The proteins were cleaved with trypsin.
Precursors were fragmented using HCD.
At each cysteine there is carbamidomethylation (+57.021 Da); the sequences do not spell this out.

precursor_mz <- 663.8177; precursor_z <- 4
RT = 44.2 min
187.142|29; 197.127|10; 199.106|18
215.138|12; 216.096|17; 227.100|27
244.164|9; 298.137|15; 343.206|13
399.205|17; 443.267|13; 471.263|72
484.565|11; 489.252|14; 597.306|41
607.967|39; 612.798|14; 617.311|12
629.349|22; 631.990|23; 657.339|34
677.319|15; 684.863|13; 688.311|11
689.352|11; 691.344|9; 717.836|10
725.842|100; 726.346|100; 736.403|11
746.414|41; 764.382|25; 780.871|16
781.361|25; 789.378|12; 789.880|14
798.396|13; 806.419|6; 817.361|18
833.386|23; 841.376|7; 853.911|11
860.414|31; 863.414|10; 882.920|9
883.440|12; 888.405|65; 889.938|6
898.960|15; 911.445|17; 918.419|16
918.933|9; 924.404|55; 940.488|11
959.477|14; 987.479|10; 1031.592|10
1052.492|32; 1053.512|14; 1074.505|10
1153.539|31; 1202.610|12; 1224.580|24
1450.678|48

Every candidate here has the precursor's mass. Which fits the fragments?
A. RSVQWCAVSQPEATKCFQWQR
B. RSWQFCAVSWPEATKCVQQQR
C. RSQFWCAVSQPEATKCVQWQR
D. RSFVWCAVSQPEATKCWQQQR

RSVQWCAVSQPEATKCFQWQR, option A. The b and y ions that match come to 21 for A, 0 for B, 2 for C and 0 for D.

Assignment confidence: 0.99
Peaks accounted for:
- 726.346: y11^2 isotope
- 725.842: y11^2
- 471.263: b4
- 888.405: b7
- 924.404: y6
- 1450.678: y11
- 657.339: b5
- 1052.492: y7
- 1153.539: y8
- 860.414: a7
- 227.100: PE internal
- 781.361: y12-NH3^2
- 764.382: y5
- 1224.580: y9
- 833.386: y13^2
- 629.349: a5
- 817.361: b6
- 199.106: PE-CO internal
- 216.096: SQ internal
- 780.871: y12-H2O^2
- 677.319: y10^2
- 298.137: PEA internal
- 959.477: a8
- 789.880: y12^2
- 612.798: y9^2
- 489.252: y3
- 343.206: b3
- 443.267: a4
- 789.378: a6
- 617.311: y4
- 1074.505: b9
- 987.479: b8
- 882.920: y14^2